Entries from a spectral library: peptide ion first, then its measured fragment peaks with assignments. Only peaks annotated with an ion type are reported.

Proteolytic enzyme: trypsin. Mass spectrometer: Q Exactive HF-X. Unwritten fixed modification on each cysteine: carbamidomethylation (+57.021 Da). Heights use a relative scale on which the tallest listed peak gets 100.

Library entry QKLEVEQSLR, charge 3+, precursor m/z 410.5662
101.071/34.5 (a1),102.055/61.4 (imm(E)),120.081/22.9 (b2-H2O^2),158.092/13.5 (y1-NH3),173.128/13.9 (internal SL-CO),
175.119/93.9 (y1),183.113/18.6 (internal SL-H2O),201.123/15.2 (internal SL),240.134/32.4 (b2-NH3),288.203/25.8 (y2),
353.218/25.2 (b3-NH3),375.235/87.7 (y3),481.276/21.0 (b4-H2O),482.260/27.3 (b4-NH3),485.282/19.8 (y4-H2O),
486.267/41.0 (y4-NH3),499.287/13.1 (b4),503.293/100.0 (y4),581.328/13.9 (b5-NH3),614.325/33.3 (y5-H2O),
632.336/46.4 (y5),731.404/14.4 (y6)
Confidence: 99%

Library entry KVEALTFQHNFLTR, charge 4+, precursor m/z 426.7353
110.071/32.6 (imm(H)),120.081/100.0 (imm(F)),175.119/27.0 (y1),211.144/54.3 (b2-NH3),276.166/17.5 (y2),
389.251/31.5 (y3),394.213/29.3 (y6^2),449.237/23.3 (y7-H2O^2),536.317/19.2 (y4),541.336/16.6 (b5),
573.299/10.7 (y9-H2O^2),650.362/33.5 (y5),787.420/35.5 (y6),915.481/12.9 (y7)
Confidence: 99%

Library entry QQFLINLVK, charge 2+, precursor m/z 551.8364
101.071/22.1 (a1),120.081/100.0 (imm(F)),129.102/28.2 (y1-H2O),130.086/40.4 (y1-NH3),147.113/68.5 (y1),
228.134/41.9 (internal IN),233.165/17.1 (internal FL-CO),239.114/38.1 (b2-H2O),240.098/79.3 (b2-NH3),246.181/40.3 (y2),
257.124/18.5 (b2),261.161/12.1 (internal FL),327.203/13.4 (internal NLV),341.219/57.9 (internal LIN),359.266/19.6 (y3),
386.182/11.7 (b3-H2O),387.166/69.2 (b3-NH3),454.304/14.1 (internal LINL),473.308/64.8 (y4),488.288/16.7 (internal FLIN),
499.268/30.2 (b4-H2O),500.252/14.8 (b4-NH3),542.830/40.9 (parent-H2O^2),586.392/92.1 (y5),612.349/20.7 (b5-H2O),
699.476/45.2 (y6),726.393/75.4 (b6-H2O),839.478/49.4 (b7-H2O),846.544/58.7 (y7)
Confidence: 99%

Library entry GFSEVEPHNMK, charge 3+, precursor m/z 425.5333
102.056/6.6 (imm(E)),110.072/17.4 (imm(H)),120.081/100.0 (imm(F)),129.103/20.8 (y1-H2O),130.087/7.5 (y1-NH3),
147.113/10.9 (y1),177.103/75.8 (a2),187.087/5.5 (b2-H2O),189.087/22.9 (internal SE-CO),201.124/13.7 (internal EV-CO),
205.098/10.5 (b2),217.082/36.0 (internal SE),229.119/9.2 (internal EV),235.119/7.1 (internal PH),313.658/12.3 (y5^2),
316.150/7.4 (internal SEV),349.162/5.1 (internal PHN),369.174/5.0 (y6-H2O^2),392.197/10.4 (y3),529.257/10.1 (y4),
626.309/45.0 (y5),737.342/7.4 (y6-H2O),755.353/7.8 (y6),854.420/12.4 (y7)
Confidence: 99%

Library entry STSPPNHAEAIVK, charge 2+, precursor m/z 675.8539
110.072/14.0 (imm(H)),129.102/40.2 (y1-H2O),130.086/25.8 (y1-NH3),147.113/42.6 (y1),157.097/10.6 (internal SP-CO),
161.092/6.8 (a2),171.076/20.0 (b2-H2O),185.092/9.1 (internal SP),189.087/7.6 (b2),246.181/25.4 (y2),
258.108/19.9 (b3-H2O),430.303/3.9 (y4),489.772/15.8 (y9^2),538.298/100.0 (y10^2),572.809/4.5 (y11-H2O^2),
581.815/13.5 (y11^2),620.278/4.3 (internal PNHAEA),630.382/5.2 (y6),646.296/4.1 (internal PPNHAE),767.440/5.2 (y7),
881.487/5.7 (y8),978.537/25.1 (y9),992.441/12.8 (b10),1075.589/20.1 (y10),1105.528/12.0 (b11),
1162.619/6.0 (y11)
Confidence: 99%